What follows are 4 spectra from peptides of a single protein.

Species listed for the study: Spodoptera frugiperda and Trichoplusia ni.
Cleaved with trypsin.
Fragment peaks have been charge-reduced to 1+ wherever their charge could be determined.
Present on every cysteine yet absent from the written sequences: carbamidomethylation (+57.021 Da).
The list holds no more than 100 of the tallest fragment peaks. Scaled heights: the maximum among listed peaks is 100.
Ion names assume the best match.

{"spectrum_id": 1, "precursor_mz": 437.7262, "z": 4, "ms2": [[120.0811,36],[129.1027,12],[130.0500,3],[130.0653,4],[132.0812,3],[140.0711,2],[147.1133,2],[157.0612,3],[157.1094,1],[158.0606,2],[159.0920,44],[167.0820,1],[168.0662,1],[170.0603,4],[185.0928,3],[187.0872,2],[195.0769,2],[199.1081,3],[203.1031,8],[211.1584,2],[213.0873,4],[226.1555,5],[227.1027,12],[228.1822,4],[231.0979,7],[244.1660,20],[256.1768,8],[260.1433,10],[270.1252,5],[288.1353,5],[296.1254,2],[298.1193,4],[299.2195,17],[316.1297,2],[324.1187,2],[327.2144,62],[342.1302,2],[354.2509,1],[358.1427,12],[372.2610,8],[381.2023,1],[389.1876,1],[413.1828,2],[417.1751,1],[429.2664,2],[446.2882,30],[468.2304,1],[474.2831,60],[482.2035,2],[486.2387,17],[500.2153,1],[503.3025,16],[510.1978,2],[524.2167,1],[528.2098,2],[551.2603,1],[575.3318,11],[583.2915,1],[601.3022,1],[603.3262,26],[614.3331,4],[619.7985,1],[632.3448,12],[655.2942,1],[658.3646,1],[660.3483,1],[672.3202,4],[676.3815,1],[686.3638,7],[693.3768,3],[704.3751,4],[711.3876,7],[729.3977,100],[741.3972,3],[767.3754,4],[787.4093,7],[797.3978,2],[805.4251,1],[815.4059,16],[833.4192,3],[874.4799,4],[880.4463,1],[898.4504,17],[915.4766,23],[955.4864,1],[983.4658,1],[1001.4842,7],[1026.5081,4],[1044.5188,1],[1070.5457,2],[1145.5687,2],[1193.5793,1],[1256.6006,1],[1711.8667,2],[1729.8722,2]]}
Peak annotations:
147.1133	y1 +K
244.1660	y2 +P
372.2610	y3 +K
503.3025	y4 +M
632.3448	y5 +E
729.3977	y6 +P
915.4766	y7 +W
1044.5188	y8 +E
1145.5687	y9 +T
256.1768	b2 +RV
327.2144	b3 +A
474.2831	b4 +F
603.3262	b5 +E
704.3751	b6 +T
833.4192	b7 +E
129.1027	y1-H2O
226.1555	y2-H2O
354.2509	y3-H2O
614.3331	y5-H2O
711.3876	y6-H2O
898.4504	y7-NH3
1026.5081	y8-H2O
1256.6006	y10-H2O
120.0811	b2-NH3++
686.3638	b6-H2O
815.4059	b7-H2O
1001.4842	b8-H2O
228.1822	a2
299.2195	a3
446.2882	a4
575.3318	a5
676.3815	a6
805.4251	a7
199.1081	PE-CO internal
203.1031	ET-CO internal
213.0873	ET-H2O internal
227.1027	PE internal
231.0979	ET internal
260.1433	MK internal
288.1353	EW-CO internal
298.1193	EW-H2O internal
316.1297	EW internal
358.1427	PEM internal
389.1876	EMK internal
413.1828	EWP internal
417.1751	TEW internal
486.2387	PEMK internal
583.2915	PEMKP internal
159.0920	imm(W)
First choice: RVAFETEWPEMKPK (secure, 99%)

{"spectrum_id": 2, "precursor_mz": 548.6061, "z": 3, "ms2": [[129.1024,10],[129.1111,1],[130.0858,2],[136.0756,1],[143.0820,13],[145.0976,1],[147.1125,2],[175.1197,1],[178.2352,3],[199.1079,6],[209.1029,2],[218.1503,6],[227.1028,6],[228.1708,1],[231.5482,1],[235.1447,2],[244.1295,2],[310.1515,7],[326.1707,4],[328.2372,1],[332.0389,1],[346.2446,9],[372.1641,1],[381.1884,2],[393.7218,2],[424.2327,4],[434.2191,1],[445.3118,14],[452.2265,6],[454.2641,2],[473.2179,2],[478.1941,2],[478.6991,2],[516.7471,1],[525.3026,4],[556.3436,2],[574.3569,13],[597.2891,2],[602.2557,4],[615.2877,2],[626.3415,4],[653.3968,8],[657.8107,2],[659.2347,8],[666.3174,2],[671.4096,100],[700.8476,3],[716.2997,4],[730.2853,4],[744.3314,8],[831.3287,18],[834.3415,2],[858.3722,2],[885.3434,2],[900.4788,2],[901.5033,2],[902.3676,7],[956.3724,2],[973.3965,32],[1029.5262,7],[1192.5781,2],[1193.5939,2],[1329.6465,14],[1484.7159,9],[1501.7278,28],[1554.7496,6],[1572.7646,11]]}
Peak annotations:
147.1125	y1 +K
218.1503	y2 +A
346.2446	y3 +K
445.3118	y4 +V
574.3569	y5 +E
671.4096	y6 +P
393.7218	y7++ +D
900.4788	y8 +N
1029.5262	y9 +E
1192.5781	y10 +Y
1329.6465	y11 +H
700.8476	y12++ +A
1501.7278	y13 +T
1572.7646	y14 +A
143.0820	b2 +AA
244.1295	b3 +T
452.2265	b5 +AH
615.2877	b6 +Y
744.3314	b7 +E
858.3722	b8 +N
973.3965	b9 +D
129.1024	y1-H2O
130.0858	y1-NH3
328.2372	y3-H2O
556.3436	y5-H2O
653.3968	y6-H2O
1484.7159	y13-NH3
1554.7496	y14-H2O
434.2191	b5-H2O
956.3724	b9-NH3
478.1941	b9-H2O++
424.2327	a5
199.1079	PE-CO internal
209.1029	AH internal
227.1028	PE internal
228.1708	VK internal
310.1515	TAH internal
326.1707	PEV internal
372.1641	AHY internal
381.1884	ATAH internal
454.2641	PEVK internal
473.2179	TAHY internal
525.3026	PEVKA internal
136.0756	imm(Y)
First choice: AATAHYENDPEVKAK (secure, 99%)

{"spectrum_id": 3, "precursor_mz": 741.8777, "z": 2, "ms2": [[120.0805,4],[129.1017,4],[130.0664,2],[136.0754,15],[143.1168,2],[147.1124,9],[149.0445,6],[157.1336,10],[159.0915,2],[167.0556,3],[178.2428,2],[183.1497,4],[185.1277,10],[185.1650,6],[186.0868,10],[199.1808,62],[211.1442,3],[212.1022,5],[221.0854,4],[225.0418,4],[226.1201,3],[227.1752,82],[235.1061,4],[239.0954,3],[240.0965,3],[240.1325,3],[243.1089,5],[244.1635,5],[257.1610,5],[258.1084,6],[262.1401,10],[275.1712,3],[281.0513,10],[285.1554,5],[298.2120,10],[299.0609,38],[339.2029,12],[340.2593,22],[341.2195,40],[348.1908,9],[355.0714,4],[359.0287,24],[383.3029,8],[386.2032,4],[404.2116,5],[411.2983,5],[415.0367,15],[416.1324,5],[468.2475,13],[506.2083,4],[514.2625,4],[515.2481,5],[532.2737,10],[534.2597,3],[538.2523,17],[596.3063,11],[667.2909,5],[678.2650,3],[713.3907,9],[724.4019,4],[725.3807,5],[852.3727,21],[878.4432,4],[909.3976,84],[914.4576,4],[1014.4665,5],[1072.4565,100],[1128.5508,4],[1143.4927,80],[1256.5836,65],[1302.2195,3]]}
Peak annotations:
147.1124	y1 +K
262.1401	y2 +D
538.2523	y4 +FE
667.2909	y5 +E
852.3727	y7 +GQ
909.3976	y8 +G
1072.4565	y9 +Y
1143.4927	y10 +A
1256.5836	y11 +L
227.1752	b2 +LL
340.2593	b3 +L
411.2983	b4 +A
129.1017	y1-H2O
199.1808	a2
383.3029	a4
157.1336	LA-CO internal
185.1277	LA internal
186.0868	GQ internal
235.1061	AY internal
240.0965	QE-H2O internal
243.1089	GGQ internal
258.1084	QE internal
298.2120	LLA internal
348.1908	LAY internal
120.0805	imm(F)
136.0754	imm(Y)
First choice: LLLAYGGQEFEDK (secure, 99%)

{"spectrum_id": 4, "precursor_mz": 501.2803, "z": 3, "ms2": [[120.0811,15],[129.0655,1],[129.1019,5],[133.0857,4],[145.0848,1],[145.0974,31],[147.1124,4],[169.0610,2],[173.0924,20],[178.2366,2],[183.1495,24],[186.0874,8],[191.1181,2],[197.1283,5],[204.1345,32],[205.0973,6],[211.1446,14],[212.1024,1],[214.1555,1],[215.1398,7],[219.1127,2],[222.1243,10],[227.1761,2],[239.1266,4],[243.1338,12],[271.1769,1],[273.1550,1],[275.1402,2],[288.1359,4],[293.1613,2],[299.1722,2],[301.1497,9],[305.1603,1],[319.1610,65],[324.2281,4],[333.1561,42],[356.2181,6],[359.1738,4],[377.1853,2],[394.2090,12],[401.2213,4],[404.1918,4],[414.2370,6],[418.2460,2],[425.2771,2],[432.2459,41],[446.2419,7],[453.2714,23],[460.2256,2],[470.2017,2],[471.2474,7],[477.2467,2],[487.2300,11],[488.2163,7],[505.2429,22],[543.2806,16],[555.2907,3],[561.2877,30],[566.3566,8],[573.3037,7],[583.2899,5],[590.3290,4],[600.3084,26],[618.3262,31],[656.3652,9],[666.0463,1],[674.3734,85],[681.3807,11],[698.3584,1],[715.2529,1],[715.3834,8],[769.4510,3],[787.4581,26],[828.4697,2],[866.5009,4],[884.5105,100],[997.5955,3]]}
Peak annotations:
147.1124	y1 +K
204.1345	y2 +G
319.1610	y3 +D
432.2459	y4 +I
561.2877	y5 +E
674.3734	y6 +L
787.4581	y7 +I
884.5105	y8 +P
997.5955	y9 +L
173.0924	b2 +TA
377.1853	b4 +FG
505.2429	b5 +Q
618.3262	b6 +L
715.3834	b7 +P
828.4697	b8 +I
129.1019	y1-H2O
301.1497	y3-H2O
414.2370	y4-H2O
543.2806	y5-H2O
656.3652	y6-H2O
769.4510	y7-H2O
866.5009	y8-H2O
359.1738	b4-H2O
487.2300	b5-H2O
488.2163	b5-NH3
698.3584	b7-NH3
145.0974	a2
477.2467	a5
590.3290	a6
183.1495	LP-CO internal
186.0874	GQ internal
191.1181	AF-CO internal
205.0973	FG internal
211.1446	LP internal
215.1398	LE-CO internal
219.1127	AF internal
227.1761	IL internal
243.1338	LE internal
299.1722	GQL internal
324.2281	LPI internal
333.1561	FGQ internal
356.2181	ILE internal
404.1918	AFGQ internal
446.2419	FGQL internal
453.2714	PILE internal
471.2474	LEID internal
566.3566	PILEI internal
681.3807	PILEID internal
120.0811	imm(F)
First choice: TAFGQLPILEIDGK (secure, 99%)

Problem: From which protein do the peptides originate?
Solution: glutathione transferase (LOC113497263, A0A7E5VWQ0, Trichoplusia ni).

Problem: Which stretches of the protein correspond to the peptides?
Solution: LLLAYGGQEFEDK (20-32), RVAFETEWPEMKPK (33-46), TAFGQLPILEIDGK (47-60), AATAHYENDPEVKAK (103-117).

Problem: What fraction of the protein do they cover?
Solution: covered=56; length=205 residues; coverage=27%